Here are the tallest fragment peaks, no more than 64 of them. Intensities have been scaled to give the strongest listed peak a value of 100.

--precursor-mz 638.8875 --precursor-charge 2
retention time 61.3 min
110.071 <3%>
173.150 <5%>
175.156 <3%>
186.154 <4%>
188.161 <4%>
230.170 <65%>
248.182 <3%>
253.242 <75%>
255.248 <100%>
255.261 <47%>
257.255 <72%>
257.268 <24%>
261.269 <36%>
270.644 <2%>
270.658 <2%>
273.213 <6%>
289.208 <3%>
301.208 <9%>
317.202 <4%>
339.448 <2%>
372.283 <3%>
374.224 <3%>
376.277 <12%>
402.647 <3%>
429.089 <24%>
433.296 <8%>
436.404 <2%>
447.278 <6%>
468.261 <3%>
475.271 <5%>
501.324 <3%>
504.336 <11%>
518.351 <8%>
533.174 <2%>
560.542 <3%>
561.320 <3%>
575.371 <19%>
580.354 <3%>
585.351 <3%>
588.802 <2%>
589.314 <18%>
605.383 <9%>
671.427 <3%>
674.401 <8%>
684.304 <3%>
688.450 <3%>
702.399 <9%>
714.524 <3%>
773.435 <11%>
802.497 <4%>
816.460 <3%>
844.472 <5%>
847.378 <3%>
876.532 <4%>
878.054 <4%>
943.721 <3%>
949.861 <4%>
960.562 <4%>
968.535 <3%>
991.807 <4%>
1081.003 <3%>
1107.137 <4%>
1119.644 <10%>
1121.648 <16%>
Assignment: (+229.16)-SGTNIAAGK(+229.16)
Estimated confidence: confident, 99%
Mods: a TMT 6/10/11-plex tag on the N-terminus and a TMT 6/10/11-plex tag on K9; Formula: C49[13C]8H99N13[15N]2O17; Monoisotopic mass: 1275.7552 Da; Precursor mass error: +4.1 ppm; Bond coverage: 8 of 8
Fragment annotation:
tag ion 230.170
a1 289.208
b1 317.202
b2 374.224
y1 376.277
y2 433.296
a3 447.278
b3 475.271
y3 504.336
a4 561.320
y4 575.371
b4 589.314
y5-NH3 671.427
a5 674.401
y5 688.450
b5 702.399
b6 773.435
y6 802.497
b7 844.472
y8 960.562

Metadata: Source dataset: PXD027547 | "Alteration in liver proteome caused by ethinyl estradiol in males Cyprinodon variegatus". The biological source of the sample is Cyprinodon variegatus. Conditions of this sample: run type: fraction series; material: liver; sex: male; TMT mix: 5 ethinyl estradiol 100 ng/L pools and 5 solvent control (DMSO) pools; time: 7 days exposure. The digesting enzyme was trypsin. Note that the instrument was LTQ Orbitrap Elite.